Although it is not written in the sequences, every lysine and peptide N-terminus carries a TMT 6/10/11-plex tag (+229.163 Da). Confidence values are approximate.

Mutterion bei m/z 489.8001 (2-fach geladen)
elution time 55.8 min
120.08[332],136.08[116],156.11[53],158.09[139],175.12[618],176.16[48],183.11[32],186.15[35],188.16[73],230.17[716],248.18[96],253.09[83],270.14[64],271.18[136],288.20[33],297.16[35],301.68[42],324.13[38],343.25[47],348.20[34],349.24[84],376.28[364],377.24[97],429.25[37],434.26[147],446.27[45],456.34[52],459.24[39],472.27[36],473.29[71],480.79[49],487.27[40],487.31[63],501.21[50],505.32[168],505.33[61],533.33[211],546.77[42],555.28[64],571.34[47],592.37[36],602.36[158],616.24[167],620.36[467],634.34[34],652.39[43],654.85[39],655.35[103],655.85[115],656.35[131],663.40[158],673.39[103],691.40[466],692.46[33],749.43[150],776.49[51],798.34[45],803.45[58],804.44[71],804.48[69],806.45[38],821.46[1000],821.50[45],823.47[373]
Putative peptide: FGVSALR
P(correct): 0.98
Mass error: -0.5 ppm
Bonds covered: 6 of 6
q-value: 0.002
Taxon: Drosophila melanogaster
Observed mass: 977.586 Da
Residues the ladder does not order: none
What each peak is:
120.08[332] immonium F,136.08[116] unassigned,156.11[53] unassigned,158.09[139] y1-NH3,175.12[618] y1,176.16[48] unassigned,183.11[32] unassigned,186.15[35] unassigned,188.16[73] unassigned,230.17[716] intact tag,248.18[96] unassigned,253.09[83] unassigned,270.14[64] unassigned,271.18[136] y2-NH3,288.20[33] y2,297.16[35] unassigned,301.68[42] unassigned,324.13[38] unassigned,343.25[47] unassigned,348.20[34] unassigned,349.24[84] a1,376.28[364] unassigned,377.24[97] b1,429.25[37] y4-NH3,434.26[147] b2,446.27[45] y4,456.34[52] unassigned,459.24[39] unassigned,472.27[36] unassigned,473.29[71] unassigned,480.79[49] parent-H2O++,487.27[40] unassigned,487.31[63] unassigned,501.21[50] unassigned,505.32[168] unassigned,505.33[61] a3,533.33[211] b3,546.77[42] unassigned,555.28[64] unassigned,571.34[47] unassigned,592.37[36] a4,602.36[158] y6,616.24[167] unassigned,620.36[467] b4,634.34[34] unassigned,652.39[43] unassigned,654.85[39] unassigned,655.35[103] unassigned,655.85[115] unassigned,656.35[131] unassigned,663.40[158] a5,673.39[103] b5-H2O,691.40[466] b5,692.46[33] unassigned,749.43[150] unassigned,776.49[51] a6,798.34[45] unassigned,803.45[58] unassigned,804.44[71] unassigned,804.48[69] b6,806.45[38] unassigned,821.46[1000] unassigned,821.50[45] unassigned,823.47[373] unassigned

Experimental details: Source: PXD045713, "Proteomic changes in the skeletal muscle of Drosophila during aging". The sample comes from Drosophila melanogaster. Conditions of this sample: run type: fraction series; strain: w1118; material: thorax (skeletal muscle), male; mixed conditions: age 1 week and 8 weeks; fraction: 8. The proteins underwent trypsin digestion. Instrument: Orbitrap Fusion (fragmentation by HCD).